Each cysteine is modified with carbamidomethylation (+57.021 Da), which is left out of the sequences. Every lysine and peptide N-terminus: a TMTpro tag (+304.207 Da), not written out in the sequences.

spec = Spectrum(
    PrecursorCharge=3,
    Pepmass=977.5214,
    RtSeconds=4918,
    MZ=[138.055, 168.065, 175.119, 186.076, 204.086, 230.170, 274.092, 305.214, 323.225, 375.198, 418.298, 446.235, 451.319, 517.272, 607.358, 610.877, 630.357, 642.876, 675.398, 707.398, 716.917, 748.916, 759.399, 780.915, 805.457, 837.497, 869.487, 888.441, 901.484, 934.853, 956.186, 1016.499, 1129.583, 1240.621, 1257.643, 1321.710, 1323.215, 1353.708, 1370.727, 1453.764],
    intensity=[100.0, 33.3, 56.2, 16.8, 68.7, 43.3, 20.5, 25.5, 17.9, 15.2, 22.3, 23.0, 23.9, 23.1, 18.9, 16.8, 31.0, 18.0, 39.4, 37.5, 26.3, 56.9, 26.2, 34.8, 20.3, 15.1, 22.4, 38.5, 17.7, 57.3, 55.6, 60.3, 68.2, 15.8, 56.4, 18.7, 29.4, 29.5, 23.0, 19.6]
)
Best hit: LKSM(ox)EAEM(ox)IQLQEELAAAER
Probability correct: 0.99
Mods: oxidation on M4 and oxidation on M8
Chemical formula: C112[13C]14H214N28[15N]4O42S2
Precursor error: +1.3 ppm
Intensity explained: 53%
Bonds covered: 15 of 19
Protein: Myosin-9 (MYH9, P35579)
Organism: Homo sapiens
Order not shown by the fragments: K2-E5, A18-E19
Matched peaks:
- y1, 175.119
- intact tag, 305.214
- y3, 375.198
- b1, 418.298
- y4, 446.235
- y5, 517.272
- b5++, 607.358
- y6, 630.357
- b6++, 642.876
- b7++, 707.398
- y7, 759.399
- b8++, 780.915
- y8, 888.441
- b10++, 901.484
- prec-CH4SO+++, 956.186
- y9, 1016.499
- y10, 1129.583
- y11-NH3, 1240.621
- y11, 1257.643
- y12-NH3, 1353.708
- y12, 1370.727
- y13-CH4SO, 1453.764

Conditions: The origin of the sample is Homo sapiens. Digest: trypsin. Precursors were fragmented using HCD; instrument: Orbitrap Exploris 480.